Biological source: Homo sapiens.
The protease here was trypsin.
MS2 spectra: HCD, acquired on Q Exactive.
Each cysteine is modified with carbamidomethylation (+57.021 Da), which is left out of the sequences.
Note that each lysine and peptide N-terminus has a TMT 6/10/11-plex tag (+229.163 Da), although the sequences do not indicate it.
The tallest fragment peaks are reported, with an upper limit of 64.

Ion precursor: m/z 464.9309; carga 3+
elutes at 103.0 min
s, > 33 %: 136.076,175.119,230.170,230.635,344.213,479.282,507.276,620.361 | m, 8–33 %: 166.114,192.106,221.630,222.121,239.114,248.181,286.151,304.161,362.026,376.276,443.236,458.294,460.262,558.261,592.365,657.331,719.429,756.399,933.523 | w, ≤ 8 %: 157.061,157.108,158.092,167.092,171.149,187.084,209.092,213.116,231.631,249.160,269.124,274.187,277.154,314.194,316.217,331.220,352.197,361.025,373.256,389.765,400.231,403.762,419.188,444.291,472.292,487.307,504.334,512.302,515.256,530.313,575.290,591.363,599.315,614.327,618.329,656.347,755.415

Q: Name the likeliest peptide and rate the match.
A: NYIVVDERR, probability 0.99

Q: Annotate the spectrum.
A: imm(Y) 136.076; y1-18 157.108; y1-17 158.092; y2(2+) 166.114; y1 175.119; y3-18(2+) 221.630; y3-17(2+) 222.121; cleaved tag 230.170; y3(2+) 230.635; internal YI-28 249.160; internal YI 277.154; internal ER 286.151; y2-17 314.194; a1 316.217; y2 331.220; b1 344.213; y3-17 443.236; y3 460.262; a2 479.282; b2 507.276; y4-17 558.261; y4 575.290; a3 592.365; b3 620.361; y5-18 656.347; y5-17 657.331; b4 719.429; y6-18 755.415; y6-17 756.399; b6 933.523

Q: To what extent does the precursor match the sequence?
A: Expected m/z 464.9314; deviation -1.1 ppm.

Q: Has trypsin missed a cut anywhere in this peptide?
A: 1, C-terminal to R8.

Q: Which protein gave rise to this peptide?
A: Unconventional myosin-XVIIIa (MYO18A, Q92614), residues 1139 to 1147.

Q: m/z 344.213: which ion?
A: The signal at m/z 344.213 corresponds to b1, namely the first residue (N), charge 1+.